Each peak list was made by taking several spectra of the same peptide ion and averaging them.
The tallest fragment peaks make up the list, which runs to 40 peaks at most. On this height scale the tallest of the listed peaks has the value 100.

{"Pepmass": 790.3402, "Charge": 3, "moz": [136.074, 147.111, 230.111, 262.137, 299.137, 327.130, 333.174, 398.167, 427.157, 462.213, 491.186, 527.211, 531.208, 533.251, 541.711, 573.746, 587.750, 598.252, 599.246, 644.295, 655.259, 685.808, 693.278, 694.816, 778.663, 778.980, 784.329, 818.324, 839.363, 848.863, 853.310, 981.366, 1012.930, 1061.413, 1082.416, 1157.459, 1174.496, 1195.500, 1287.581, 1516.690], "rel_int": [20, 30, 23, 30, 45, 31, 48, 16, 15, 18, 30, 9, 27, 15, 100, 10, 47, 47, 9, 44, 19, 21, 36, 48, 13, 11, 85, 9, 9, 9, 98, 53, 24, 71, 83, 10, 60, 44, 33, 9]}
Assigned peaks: 147.111 = y1, 262.137 = y2, 333.174 = y3, 462.213 = y4, 533.251 = y5, 693.278 = y6, 853.310 = y7, 427.157 = y7^2+, 981.366 = y8, 491.186 = y8^2+, 1082.416 = y9, 541.711 = y9^2+, 1195.500 = y10, 598.252 = y10^2+, 327.130 = b2, 398.167 = b3, 527.211 = b4, 655.259 = b5, 818.324 = b6, 1061.413 = b8, 1174.496 = b9, 1287.581 = b10, 1516.690 = b12, 848.863 = y14-H2O^2+, 1012.930 = y17-H2O^2+, 1157.459 = b9-NH3, 299.137 = a2, 784.329 = parent-H2O^3+, 230.111 = int(TQ), 136.074 = Imm-Y
Possible sequences:
#1 YYAEQYNEILTQC[Carbamidomethyl]C[Carbamidomethyl]AEADK (very strong)
PTMs: carbamidomethylation on C13 and carbamidomethylation on C14 | Matched intensity: 82%

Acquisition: This one is from Mus musculus. Method used for fragmentation: HCD.